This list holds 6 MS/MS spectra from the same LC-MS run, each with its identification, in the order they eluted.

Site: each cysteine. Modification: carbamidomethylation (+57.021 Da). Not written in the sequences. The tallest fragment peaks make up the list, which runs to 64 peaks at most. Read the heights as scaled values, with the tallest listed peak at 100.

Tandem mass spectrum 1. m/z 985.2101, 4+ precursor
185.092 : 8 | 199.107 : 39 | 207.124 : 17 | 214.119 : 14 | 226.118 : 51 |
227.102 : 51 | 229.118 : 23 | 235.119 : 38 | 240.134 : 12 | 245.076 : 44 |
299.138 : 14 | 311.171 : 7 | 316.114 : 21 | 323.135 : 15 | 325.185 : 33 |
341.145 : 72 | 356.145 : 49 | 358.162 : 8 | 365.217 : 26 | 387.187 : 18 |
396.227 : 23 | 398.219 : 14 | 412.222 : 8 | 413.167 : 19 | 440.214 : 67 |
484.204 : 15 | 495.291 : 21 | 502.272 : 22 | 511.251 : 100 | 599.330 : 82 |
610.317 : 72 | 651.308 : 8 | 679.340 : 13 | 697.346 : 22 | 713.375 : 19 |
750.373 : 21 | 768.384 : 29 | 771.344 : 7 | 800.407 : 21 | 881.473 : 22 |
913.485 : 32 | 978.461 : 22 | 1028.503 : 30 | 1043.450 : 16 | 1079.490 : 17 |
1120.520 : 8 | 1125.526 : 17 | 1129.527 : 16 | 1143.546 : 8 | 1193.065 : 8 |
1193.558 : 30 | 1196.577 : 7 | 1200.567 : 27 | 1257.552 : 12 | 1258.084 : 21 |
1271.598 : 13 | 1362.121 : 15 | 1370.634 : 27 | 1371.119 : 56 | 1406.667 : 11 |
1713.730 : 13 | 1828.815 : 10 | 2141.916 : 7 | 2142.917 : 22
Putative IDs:
- DPQVAVSALDEAPEEGAVSDGEREAAAAGDDLSNPHAFK isolated at M+2 - 99%
Explained intensity: 83%
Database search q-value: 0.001
Fragment ions:
185.092 : 8 a2 | 199.107 : 39 int. PE-CO | 207.124 : 17 int. PH-CO | 214.119 : 14 int. AAA | 226.118 : 51 int. PQ |
227.102 : 51 int. PE | 229.118 : 23 int. LD | 235.119 : 38 int. PH | 240.134 : 12 ? | 245.076 : 44 int. DE |
299.138 : 14 ? | 311.171 : 7 ? | 316.114 : 21 int. DEA | 323.135 : 15 b3-H2O | 325.185 : 33 int. PQV |
341.145 : 72 b3 | 356.145 : 49 int. PEE | 358.162 : 8 int. LDE | 365.217 : 26 y3 | 387.187 : 18 int. SALD |
396.227 : 23 ? | 398.219 : 14 ? | 412.222 : 8 ? | 413.167 : 19 int. DEAP | 440.214 : 67 b4 |
484.204 : 15 int. PEEGA | 495.291 : 21 int. PQVAV | 502.272 : 22 y4 | 511.251 : 100 b5 | 599.330 : 82 y5 |
610.317 : 72 b6 | 651.308 : 8 ? | 679.340 : 13 b7-H2O | 697.346 : 22 b7 | 713.375 : 19 y6 |
750.373 : 21 b8-H2O | 768.384 : 29 b8 | 771.344 : 7 ? | 800.407 : 21 y7 | 881.473 : 22 b9 |
913.485 : 32 y8 | 978.461 : 22 y19 2+ | 1028.503 : 30 y9 | 1043.450 : 16 ? | 1079.490 : 17 y21 2+ |
1120.520 : 8 y22-NH3 2+ | 1125.526 : 17 b11 | 1129.527 : 16 ? | 1143.546 : 8 y10 | 1193.065 : 8 y24 2+ |
1193.558 : 30 y24 2+ isotope | 1196.577 : 7 b12 | 1200.567 : 27 y11 | 1257.552 : 12 ? | 1258.084 : 21 ? |
1271.598 : 13 y12 | 1362.121 : 15 y27-NH3 2+ | 1370.634 : 27 y27 2+ | 1371.119 : 56 ? | 1406.667 : 11 ? |
1713.730 : 13 ? | 1828.815 : 10 ? | 2141.916 : 7 ? | 2142.917 : 22 ?

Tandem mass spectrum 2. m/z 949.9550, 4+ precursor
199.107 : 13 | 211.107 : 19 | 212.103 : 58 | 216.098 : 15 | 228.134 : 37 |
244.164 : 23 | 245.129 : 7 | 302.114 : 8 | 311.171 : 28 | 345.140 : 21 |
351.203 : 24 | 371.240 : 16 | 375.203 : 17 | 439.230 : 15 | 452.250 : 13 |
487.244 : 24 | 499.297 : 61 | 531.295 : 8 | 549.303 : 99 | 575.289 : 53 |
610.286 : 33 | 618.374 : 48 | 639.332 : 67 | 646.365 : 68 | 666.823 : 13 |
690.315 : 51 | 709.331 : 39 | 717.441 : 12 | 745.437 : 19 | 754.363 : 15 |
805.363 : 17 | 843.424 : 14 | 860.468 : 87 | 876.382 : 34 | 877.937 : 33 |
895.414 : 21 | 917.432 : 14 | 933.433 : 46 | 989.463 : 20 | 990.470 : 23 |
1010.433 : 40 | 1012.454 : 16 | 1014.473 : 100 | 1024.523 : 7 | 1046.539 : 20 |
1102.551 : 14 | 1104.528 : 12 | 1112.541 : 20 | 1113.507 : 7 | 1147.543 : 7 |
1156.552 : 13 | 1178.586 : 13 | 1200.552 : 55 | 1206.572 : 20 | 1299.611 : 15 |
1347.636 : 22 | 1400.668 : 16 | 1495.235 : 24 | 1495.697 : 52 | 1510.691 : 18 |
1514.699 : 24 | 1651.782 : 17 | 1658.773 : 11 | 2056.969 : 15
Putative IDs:
- VQFDAEGTAGAPNVQSPFVSAAHNTVWPYDAAAHNR isolated at M+1 - 85%
- VQFDAEGTAGAPN[+0.9840]VQSPFVSAAHNTVWPYDAAAHNR - 5%
Either deamidation, or the instrument picked a heavier isotope.
Explained intensity: 31%
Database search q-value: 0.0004
Fragment ions for the leading candidate:
199.107 : 13 ? | 211.107 : 19 b2-NH3 | 212.103 : 58 ? | 216.098 : 15 ? | 228.134 : 37 b2 |
244.164 : 23 ? | 245.129 : 7 ? | 302.114 : 8 ? | 311.171 : 28 int. PNV | 345.140 : 21 ? |
351.203 : 24 ? | 371.240 : 16 ? | 375.203 : 17 b3 | 439.230 : 15 int. PNVQ | 452.250 : 13 ? |
487.244 : 24 ? | 499.297 : 61 ? | 531.295 : 8 ? | 549.303 : 99 ? | 575.289 : 53 ? |
610.286 : 33 ? | 618.374 : 48 ? | 639.332 : 67 y6 | 646.365 : 68 ? | 666.823 : 13 ? |
690.315 : 51 b6 | 709.331 : 39 ? | 717.441 : 12 ? | 745.437 : 19 ? | 754.363 : 15 y7 |
805.363 : 17 ? | 843.424 : 14 ? | 860.468 : 87 ? | 876.382 : 34 ? | 877.937 : 33 ? |
895.414 : 21 ? | 917.432 : 14 y8 | 933.433 : 46 ? | 989.463 : 20 ? | 990.470 : 23 y18 2+ |
1010.433 : 40 ? | 1012.454 : 16 ? | 1014.473 : 100 y9 | 1024.523 : 7 ? | 1046.539 : 20 ? |
1102.551 : 14 ? | 1104.528 : 12 ? | 1112.541 : 20 y20 2+ | 1113.507 : 7 ? | 1147.543 : 7 y21-NH3 2+ |
1156.552 : 13 ? | 1178.586 : 13 ? | 1200.552 : 55 y10 | 1206.572 : 20 ? | 1299.611 : 15 y11 |
1347.636 : 22 ? | 1400.668 : 16 y12 | 1495.235 : 24 ? | 1495.697 : 52 ? | 1510.691 : 18 ? |
1514.699 : 24 y13 | 1651.782 : 17 y14 | 1658.773 : 11 ? | 2056.969 : 15 b21-NH3

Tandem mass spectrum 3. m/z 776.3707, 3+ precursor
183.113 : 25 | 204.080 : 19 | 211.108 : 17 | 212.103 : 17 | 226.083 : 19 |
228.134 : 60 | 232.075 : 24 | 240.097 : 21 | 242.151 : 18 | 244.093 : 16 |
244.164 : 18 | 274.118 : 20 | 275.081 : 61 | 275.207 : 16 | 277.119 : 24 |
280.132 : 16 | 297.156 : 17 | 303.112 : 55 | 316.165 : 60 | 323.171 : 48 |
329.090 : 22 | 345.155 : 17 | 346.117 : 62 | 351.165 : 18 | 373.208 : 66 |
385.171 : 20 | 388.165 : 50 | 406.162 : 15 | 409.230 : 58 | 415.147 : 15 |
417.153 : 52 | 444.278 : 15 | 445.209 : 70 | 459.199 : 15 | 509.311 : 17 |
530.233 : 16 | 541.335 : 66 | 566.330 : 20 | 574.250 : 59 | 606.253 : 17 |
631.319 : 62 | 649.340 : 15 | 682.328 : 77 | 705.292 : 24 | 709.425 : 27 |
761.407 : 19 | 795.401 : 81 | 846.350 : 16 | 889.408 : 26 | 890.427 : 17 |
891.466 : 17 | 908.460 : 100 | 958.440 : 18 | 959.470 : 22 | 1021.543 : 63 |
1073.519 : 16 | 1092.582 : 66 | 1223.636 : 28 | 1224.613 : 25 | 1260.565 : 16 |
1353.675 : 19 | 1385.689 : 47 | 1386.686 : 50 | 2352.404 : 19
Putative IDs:
- INCAAPAFEEMALMPNGSFKK isolated at M+1 - 99%
Explained intensity: 44%
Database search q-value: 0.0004
Fragment ions:
183.113 : 25 ? | 204.080 : 19 ? | 211.108 : 17 b2-NH3 | 212.103 : 17 ? | 226.083 : 19 ? |
228.134 : 60 b2 | 232.075 : 24 ? | 240.097 : 21 ? | 242.151 : 18 ? | 244.093 : 16 ? |
244.164 : 18 ? | 274.118 : 20 ? | 275.081 : 61 ? | 275.207 : 16 y2 | 277.119 : 24 ? |
280.132 : 16 ? | 297.156 : 17 ? | 303.112 : 55 int. CAA | 316.165 : 60 int. PAF | 323.171 : 48 ? |
329.090 : 22 ? | 345.155 : 17 ? | 346.117 : 62 int. NCA | 351.165 : 18 ? | 373.208 : 66 ? |
385.171 : 20 ? | 388.165 : 50 b3 | 406.162 : 15 int. FEE | 409.230 : 58 ? | 415.147 : 15 ? |
417.153 : 52 int. NCAA | 444.278 : 15 ? | 445.209 : 70 int. PAFE | 459.199 : 15 b4 | 509.311 : 17 y4 |
530.233 : 16 b5 | 541.335 : 66 ? | 566.330 : 20 y5 | 574.250 : 59 int. PAFEE | 606.253 : 17 ? |
631.319 : 62 int. PNGSFK | 649.340 : 15 ? | 682.328 : 77 ? | 705.292 : 24 int. PAFEEM | 709.425 : 27 ? |
761.407 : 19 ? | 795.401 : 81 ? | 846.350 : 16 ? | 889.408 : 26 ? | 890.427 : 17 y16-NH3 2+ |
891.466 : 17 ? | 908.460 : 100 y8 | 958.440 : 18 ? | 959.470 : 22 ? | 1021.543 : 63 y9 |
1073.519 : 16 ? | 1092.582 : 66 y10 | 1223.636 : 28 y11 | 1224.613 : 25 ? | 1260.565 : 16 ? |
1353.675 : 19 ? | 1385.689 : 47 ? | 1386.686 : 50 ? | 2352.404 : 19 ?

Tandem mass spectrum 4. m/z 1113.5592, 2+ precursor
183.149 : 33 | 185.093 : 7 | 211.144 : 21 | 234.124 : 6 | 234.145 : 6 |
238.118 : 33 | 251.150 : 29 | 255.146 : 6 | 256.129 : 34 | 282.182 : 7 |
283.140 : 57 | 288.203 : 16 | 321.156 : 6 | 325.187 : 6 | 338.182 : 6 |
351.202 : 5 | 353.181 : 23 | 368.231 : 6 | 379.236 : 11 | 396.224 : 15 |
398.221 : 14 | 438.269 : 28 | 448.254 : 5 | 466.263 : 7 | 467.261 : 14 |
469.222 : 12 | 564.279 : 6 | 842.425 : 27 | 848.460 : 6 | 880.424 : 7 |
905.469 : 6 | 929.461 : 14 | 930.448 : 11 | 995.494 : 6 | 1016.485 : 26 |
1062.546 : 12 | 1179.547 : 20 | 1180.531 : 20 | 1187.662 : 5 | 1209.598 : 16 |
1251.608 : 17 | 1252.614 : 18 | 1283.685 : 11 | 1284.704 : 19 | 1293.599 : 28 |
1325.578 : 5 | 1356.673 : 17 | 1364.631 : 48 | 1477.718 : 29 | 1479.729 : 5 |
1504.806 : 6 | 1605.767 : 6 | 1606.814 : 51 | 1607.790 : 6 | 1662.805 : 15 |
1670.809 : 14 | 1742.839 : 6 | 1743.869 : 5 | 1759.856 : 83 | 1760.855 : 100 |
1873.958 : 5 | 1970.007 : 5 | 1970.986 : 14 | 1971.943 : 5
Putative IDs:
- PSAPLPGQLANYSSPLYMYR isolated at M+1 - 99%
Explained intensity: 66%
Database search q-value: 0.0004
Fragment ions:
183.149 : 33 int. PL-CO | 185.093 : 7 b2 | 211.144 : 21 int. PL | 234.124 : 6 ? | 234.145 : 6 ? |
238.118 : 33 b3-H2O | 251.150 : 29 ? | 255.146 : 6 ? | 256.129 : 34 b3 | 282.182 : 7 int. APL |
283.140 : 57 int. PGQ | 288.203 : 16 ? | 321.156 : 6 y2-NH3 | 325.187 : 6 a4 | 338.182 : 6 y2 |
351.202 : 5 ? | 353.181 : 23 b4 | 368.231 : 6 ? | 379.236 : 11 int. APLP | 396.224 : 15 int. LPGQ |
398.221 : 14 ? | 438.269 : 28 a5 | 448.254 : 5 b5-H2O | 466.263 : 7 b5 | 467.261 : 14 int. PGQLA |
469.222 : 12 y3 | 564.279 : 6 ? | 842.425 : 27 y6 | 848.460 : 6 ? | 880.424 : 7 y15 2+ |
905.469 : 6 ? | 929.461 : 14 y7 | 930.448 : 11 ? | 995.494 : 6 ? | 1016.485 : 26 y8 |
1062.546 : 12 ? | 1179.547 : 20 y9 | 1180.531 : 20 ? | 1187.662 : 5 ? | 1209.598 : 16 ? |
1251.608 : 17 ? | 1252.614 : 18 ? | 1283.685 : 11 ? | 1284.704 : 19 ? | 1293.599 : 28 y10 |
1325.578 : 5 ? | 1356.673 : 17 ? | 1364.631 : 48 y11 | 1477.718 : 29 y12 | 1479.729 : 5 ? |
1504.806 : 6 ? | 1605.767 : 6 y13 | 1606.814 : 51 ? | 1607.790 : 6 ? | 1662.805 : 15 y14 |
1670.809 : 14 ? | 1742.839 : 6 y15-NH3 | 1743.869 : 5 ? | 1759.856 : 83 y15 | 1760.855 : 100 y15 isotope |
1873.958 : 5 ? | 1970.007 : 5 y17 | 1970.986 : 14 ? | 1971.943 : 5 ?

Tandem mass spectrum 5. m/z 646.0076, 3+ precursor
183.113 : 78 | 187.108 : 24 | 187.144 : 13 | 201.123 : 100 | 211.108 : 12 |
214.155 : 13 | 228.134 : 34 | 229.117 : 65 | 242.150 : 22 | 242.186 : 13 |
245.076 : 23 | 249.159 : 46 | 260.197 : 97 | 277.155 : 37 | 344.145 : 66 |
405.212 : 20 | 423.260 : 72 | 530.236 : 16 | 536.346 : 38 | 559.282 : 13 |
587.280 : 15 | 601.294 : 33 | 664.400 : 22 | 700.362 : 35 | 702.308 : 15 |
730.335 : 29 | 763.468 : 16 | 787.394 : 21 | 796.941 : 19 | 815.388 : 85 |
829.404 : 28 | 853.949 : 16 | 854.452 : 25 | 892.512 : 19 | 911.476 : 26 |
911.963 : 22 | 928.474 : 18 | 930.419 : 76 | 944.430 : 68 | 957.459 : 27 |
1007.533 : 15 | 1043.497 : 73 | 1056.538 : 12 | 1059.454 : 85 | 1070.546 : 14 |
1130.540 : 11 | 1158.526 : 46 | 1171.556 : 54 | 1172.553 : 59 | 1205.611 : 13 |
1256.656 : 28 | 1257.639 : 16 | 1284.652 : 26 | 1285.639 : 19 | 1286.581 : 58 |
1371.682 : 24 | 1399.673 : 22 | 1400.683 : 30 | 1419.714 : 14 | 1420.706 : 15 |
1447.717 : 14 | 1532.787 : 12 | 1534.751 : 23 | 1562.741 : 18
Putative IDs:
- LDDVSRELDEVQLYLK isolated at M+1 - 99%
Explained intensity: 55%
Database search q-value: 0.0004
Fragment ions:
183.113 : 78 ? | 187.108 : 24 int. VS | 187.144 : 13 ? | 201.123 : 100 a2 | 211.108 : 12 b2-H2O |
214.155 : 13 int. QL-CO | 228.134 : 34 int. VQ | 229.117 : 65 b2 | 242.150 : 22 int. QL | 242.186 : 13 y2-H2O |
245.076 : 23 int. DE | 249.159 : 46 int. LY-CO | 260.197 : 97 y2 | 277.155 : 37 int. LY | 344.145 : 66 b3 |
405.212 : 20 int. QLY | 423.260 : 72 y3 | 530.236 : 16 ? | 536.346 : 38 y4 | 559.282 : 13 ? |
587.280 : 15 ? | 601.294 : 33 ? | 664.400 : 22 y5 | 700.362 : 35 ? | 702.308 : 15 ? |
730.335 : 29 ? | 763.468 : 16 y6 | 787.394 : 21 a7 | 796.941 : 19 ? | 815.388 : 85 b7 |
829.404 : 28 b14-H2O 2+ | 853.949 : 16 y14 2+ | 854.452 : 25 y14 2+ isotope | 892.512 : 19 y7 | 911.476 : 26 y15 2+ |
911.963 : 22 ? | 928.474 : 18 b8 | 930.419 : 76 ? | 944.430 : 68 ? | 957.459 : 27 ? |
1007.533 : 15 y8 | 1043.497 : 73 b9 | 1056.538 : 12 ? | 1059.454 : 85 ? | 1070.546 : 14 ? |
1130.540 : 11 ? | 1158.526 : 46 ? | 1171.556 : 54 ? | 1172.553 : 59 b10 | 1205.611 : 13 ? |
1256.656 : 28 ? | 1257.639 : 16 ? | 1284.652 : 26 ? | 1285.639 : 19 ? | 1286.581 : 58 ? |
1371.682 : 24 ? | 1399.673 : 22 b12 | 1400.683 : 30 b12 isotope | 1419.714 : 14 ? | 1420.706 : 15 ? |
1447.717 : 14 ? | 1532.787 : 12 ? | 1534.751 : 23 ? | 1562.741 : 18 ?

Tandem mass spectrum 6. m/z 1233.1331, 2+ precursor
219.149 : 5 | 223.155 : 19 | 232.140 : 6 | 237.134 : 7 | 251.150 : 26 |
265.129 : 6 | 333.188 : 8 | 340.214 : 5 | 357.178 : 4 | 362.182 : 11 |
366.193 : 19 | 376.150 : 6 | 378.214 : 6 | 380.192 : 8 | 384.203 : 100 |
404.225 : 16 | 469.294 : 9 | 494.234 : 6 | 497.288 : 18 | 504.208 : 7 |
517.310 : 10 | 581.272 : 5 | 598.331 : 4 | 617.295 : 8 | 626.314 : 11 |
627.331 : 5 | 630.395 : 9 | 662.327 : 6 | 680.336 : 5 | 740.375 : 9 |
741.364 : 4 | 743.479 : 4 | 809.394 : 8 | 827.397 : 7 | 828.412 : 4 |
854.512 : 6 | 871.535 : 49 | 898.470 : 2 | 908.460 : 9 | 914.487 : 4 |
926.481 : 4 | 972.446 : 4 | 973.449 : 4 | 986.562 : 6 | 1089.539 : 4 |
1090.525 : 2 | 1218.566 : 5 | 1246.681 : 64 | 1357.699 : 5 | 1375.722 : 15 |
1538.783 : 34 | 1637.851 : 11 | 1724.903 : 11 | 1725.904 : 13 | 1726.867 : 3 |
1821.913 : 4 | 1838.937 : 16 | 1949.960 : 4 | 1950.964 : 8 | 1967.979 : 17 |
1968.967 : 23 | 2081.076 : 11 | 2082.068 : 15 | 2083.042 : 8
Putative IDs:
- FVHLENSVYEPYDQLLLATGR isolated at M+1 - 99%
Explained intensity: 88%
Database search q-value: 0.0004
Fragment ions:
219.149 : 5 a2 | 223.155 : 19 int. HL-CO | 232.140 : 6 y2 | 237.134 : 7 int. VH | 251.150 : 26 int. HL |
265.129 : 6 ? | 333.188 : 8 y3 | 340.214 : 5 ? | 357.178 : 4 int. LEN | 362.182 : 11 int. HLE-H2O |
366.193 : 19 b3-H2O | 376.150 : 6 int. PYD | 378.214 : 6 ? | 380.192 : 8 int. HLE | 384.203 : 100 b3 |
404.225 : 16 y4 | 469.294 : 9 a4 | 494.234 : 6 int. HLEN | 497.288 : 18 b4 | 504.208 : 7 int. PYDQ |
517.310 : 10 y5 | 581.272 : 5 ? | 598.331 : 4 ? | 617.295 : 8 int. PYDQL | 626.314 : 11 ? |
627.331 : 5 ? | 630.395 : 9 y6 | 662.327 : 6 ? | 680.336 : 5 ? | 740.375 : 9 b6 |
741.364 : 4 ? | 743.479 : 4 y7 | 809.394 : 8 b7-H2O | 827.397 : 7 b7 | 828.412 : 4 ? |
854.512 : 6 y8-NH3 | 871.535 : 49 y8 | 898.470 : 2 ? | 908.460 : 9 b8-H2O | 914.487 : 4 ? |
926.481 : 4 b8 | 972.446 : 4 ? | 973.449 : 4 ? | 986.562 : 6 y9 | 1089.539 : 4 b9 |
1090.525 : 2 ? | 1218.566 : 5 b10 | 1246.681 : 64 y11 | 1357.699 : 5 y12-H2O | 1375.722 : 15 y12 |
1538.783 : 34 y13 | 1637.851 : 11 y14 | 1724.903 : 11 y15 | 1725.904 : 13 y15 isotope | 1726.867 : 3 ? |
1821.913 : 4 y16-NH3 | 1838.937 : 16 y16 | 1949.960 : 4 y17-H2O | 1950.964 : 8 y17-NH3 | 1967.979 : 17 y17 |
1968.967 : 23 y17 isotope | 2081.076 : 11 y18 | 2082.068 : 15 y18 isotope | 2083.042 : 8 ?

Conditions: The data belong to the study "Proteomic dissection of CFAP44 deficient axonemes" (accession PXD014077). Sample species: Leishmania mexicana MHOM/GT/2001/U1103. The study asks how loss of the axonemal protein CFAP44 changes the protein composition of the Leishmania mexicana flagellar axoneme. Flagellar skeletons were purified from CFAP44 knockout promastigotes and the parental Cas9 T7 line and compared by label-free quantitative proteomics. Conditions of this sample: strain: MHOM/GT/2001/U1103 Cas9 T7; material: flagellar skeletons (axonemes) of promastigotes; genotype: parental (Cas9 T7); extract: detergent- and salt-insoluble flagellar skeleton fraction. The digesting enzyme was trypsin. Setup: Q Exactive, HCD.